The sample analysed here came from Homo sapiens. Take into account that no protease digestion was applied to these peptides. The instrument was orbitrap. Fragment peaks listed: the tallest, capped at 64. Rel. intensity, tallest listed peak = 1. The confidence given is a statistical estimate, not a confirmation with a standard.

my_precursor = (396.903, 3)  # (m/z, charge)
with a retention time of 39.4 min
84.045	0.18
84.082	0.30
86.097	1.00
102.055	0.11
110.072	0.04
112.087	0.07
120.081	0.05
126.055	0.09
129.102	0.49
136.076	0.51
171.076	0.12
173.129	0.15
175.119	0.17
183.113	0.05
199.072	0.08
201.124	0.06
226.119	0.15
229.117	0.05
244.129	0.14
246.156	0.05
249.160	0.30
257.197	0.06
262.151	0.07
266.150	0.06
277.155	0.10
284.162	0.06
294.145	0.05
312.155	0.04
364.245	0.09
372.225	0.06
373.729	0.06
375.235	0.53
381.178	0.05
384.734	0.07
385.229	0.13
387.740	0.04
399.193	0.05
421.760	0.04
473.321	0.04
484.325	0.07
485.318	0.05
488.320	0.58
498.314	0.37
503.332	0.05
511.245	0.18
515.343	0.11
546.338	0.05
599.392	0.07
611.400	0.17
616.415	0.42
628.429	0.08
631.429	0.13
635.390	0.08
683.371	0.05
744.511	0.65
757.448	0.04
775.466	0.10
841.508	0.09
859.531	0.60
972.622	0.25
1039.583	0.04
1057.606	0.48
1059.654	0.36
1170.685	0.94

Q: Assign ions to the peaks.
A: 84.05 immonium E-H2O, 84.08 immonium K-NH3, 86.10 immonium L/I, 102.06 a1, 112.09 immonium R-NH3, 173.13 int. SI-CO, 183.11 int. SI-H2O, 199.07 b2-H2O, 201.12 int. SI, 229.12 int. ID, 244.13 int. DK, 257.20 int. KK, 312.16 b3-H2O, 364.25 y6-NH3^2, 372.23 int. DKK, 375.24 y3, 421.76 y7-NH3^2, 485.32 int. KISR, 488.32 y4, 599.39 y5-NH3, 616.42 y5, 683.37 b6-H2O, 744.51 y6, 859.53 y7, 972.62 y8, 1039.58 b9-H2O, 1057.61 b9, 1059.65 y9

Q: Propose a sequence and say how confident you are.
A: ESIDKKISRL - 0.99